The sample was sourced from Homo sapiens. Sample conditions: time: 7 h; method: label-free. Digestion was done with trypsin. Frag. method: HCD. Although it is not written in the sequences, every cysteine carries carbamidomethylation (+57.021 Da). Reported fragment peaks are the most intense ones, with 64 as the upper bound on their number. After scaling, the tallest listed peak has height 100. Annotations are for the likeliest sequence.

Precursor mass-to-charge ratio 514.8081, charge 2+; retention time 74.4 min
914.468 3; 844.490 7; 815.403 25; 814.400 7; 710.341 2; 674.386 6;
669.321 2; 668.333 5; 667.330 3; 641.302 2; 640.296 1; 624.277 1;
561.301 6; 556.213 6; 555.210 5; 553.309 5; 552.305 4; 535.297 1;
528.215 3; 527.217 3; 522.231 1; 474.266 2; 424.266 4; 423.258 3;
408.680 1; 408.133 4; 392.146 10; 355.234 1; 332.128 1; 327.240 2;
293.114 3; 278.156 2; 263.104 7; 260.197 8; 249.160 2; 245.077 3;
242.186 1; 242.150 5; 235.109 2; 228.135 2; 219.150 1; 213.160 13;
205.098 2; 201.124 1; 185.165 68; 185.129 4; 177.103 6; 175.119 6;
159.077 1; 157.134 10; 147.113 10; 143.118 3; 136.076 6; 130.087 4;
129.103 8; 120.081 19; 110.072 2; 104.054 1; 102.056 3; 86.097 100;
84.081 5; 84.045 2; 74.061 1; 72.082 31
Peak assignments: 175.119: y1+ +R, 474.266: y4+ +AVE, 561.301: y5+ +S, 674.386: y6+ +L, 844.490: y8+ +GL, 185.129: b2+ +AL, 242.150: b3+ +G, 355.234: b4+ +L, 157.134: a2+, 327.240: a4+, 72.082: imm(V), 84.045: imm(E-H2O), 86.097: imm(L/I), 102.056: imm(E)
Interpretation: ALGLLSAVER [0.90]; else ALGLAISLDR [0.05]
Theoretical neutral mass: 1027.6026 Da; Error: -0.9 ppm; Share of listed intensity explained: 40%; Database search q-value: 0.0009; Protein: DENN domain-containing protein 4B (DENND4B, O75064); Residues whose order the peaks leave open: A1-L2, A7-E9